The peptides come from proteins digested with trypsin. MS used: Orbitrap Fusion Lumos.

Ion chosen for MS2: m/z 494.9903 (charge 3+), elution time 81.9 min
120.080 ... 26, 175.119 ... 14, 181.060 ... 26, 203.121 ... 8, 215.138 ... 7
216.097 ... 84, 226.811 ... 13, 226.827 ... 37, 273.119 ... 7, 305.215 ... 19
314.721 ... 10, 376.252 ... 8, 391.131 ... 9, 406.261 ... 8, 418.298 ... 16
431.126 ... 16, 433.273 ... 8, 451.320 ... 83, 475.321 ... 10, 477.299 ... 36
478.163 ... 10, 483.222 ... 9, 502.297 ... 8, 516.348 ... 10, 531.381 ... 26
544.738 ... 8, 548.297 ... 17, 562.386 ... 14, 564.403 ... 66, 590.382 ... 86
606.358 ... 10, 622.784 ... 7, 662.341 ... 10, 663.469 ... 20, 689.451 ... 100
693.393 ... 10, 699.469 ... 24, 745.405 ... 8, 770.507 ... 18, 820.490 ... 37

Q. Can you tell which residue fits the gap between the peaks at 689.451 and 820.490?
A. Peak-to-peak difference 131.039; matches methionine (M), residue mass 131.040.

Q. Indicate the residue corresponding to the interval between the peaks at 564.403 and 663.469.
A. The match is valine (V): gap 99.066, residue mass 99.068.

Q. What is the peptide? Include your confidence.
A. (tmtpro)-TAIVMVLK(tmtpro), probability 0.99

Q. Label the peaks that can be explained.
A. 305.215 cleaved tag; 406.261 b1; 451.320 y1; 477.299 b2; 562.386 a3; 564.403 y2; 590.382 b3; 663.469 y3; 689.451 b4; 820.490 b5

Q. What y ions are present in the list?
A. y1, y2 and y3.

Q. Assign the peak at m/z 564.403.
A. The identity of the m/z 564.403 peak is y2: the last 2 residues (LK), charge 1+.

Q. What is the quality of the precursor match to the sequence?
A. m/z calculated: 494.9906. Resulting error: -0.7 ppm.

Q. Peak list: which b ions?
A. b1, b2, b3, b4 and b5.